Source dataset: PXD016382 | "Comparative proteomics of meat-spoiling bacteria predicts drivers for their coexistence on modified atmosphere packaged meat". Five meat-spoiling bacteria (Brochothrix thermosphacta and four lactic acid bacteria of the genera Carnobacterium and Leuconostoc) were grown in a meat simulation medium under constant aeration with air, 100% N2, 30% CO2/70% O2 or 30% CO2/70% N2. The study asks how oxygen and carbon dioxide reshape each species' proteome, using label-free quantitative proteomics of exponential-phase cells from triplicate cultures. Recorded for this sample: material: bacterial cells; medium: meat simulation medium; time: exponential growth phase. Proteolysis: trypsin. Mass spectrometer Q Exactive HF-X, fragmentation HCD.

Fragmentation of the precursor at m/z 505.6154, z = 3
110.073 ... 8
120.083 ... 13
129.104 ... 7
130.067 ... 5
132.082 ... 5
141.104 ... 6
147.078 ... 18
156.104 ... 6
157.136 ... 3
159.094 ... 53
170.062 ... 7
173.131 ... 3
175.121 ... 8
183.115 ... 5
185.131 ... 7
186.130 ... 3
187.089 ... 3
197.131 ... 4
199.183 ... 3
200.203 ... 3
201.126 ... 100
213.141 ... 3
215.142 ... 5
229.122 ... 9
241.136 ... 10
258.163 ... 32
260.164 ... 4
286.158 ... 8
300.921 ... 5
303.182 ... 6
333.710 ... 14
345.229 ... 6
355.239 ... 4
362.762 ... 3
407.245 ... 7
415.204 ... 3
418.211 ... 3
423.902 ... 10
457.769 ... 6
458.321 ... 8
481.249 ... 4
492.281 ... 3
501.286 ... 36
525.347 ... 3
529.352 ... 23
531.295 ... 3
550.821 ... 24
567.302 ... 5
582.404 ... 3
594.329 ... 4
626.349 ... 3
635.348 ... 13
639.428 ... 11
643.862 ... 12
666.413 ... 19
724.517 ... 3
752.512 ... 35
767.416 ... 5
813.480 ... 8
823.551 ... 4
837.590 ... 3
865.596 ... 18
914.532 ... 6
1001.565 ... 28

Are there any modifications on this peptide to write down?
No reportable modification.

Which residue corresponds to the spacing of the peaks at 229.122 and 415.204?
A gap of 186.082 fits tryptophan (W), residue mass 186.079.

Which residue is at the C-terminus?
R (arginine).

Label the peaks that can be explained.
y1 (175.121) | y3 (345.229) | y5 (529.352) | y6 (666.413) | y6²⁺ (333.710) | y7 (813.480) | y7²⁺ (407.245) | y8 (914.532) | y8²⁺ (457.769) | y9 (1001.565) | y9²⁺ (501.286) | y10²⁺ (550.821) | y11²⁺ (643.862) | b2 (229.122) | b3 (415.204) | y9-H2O²⁺ (492.281) | y11-NH3²⁺ (635.348) | a2 (201.126) | int. AL-CO (157.136) | int. AL (185.131) | int. WV-CO (258.163) | int. WV (286.158) | int. ALAV (355.239) | imm(H) (110.073) | imm(F) (120.083) | imm(W) (159.094)

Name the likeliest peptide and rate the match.
DIWVSTFHALAVR (prob. 0.99)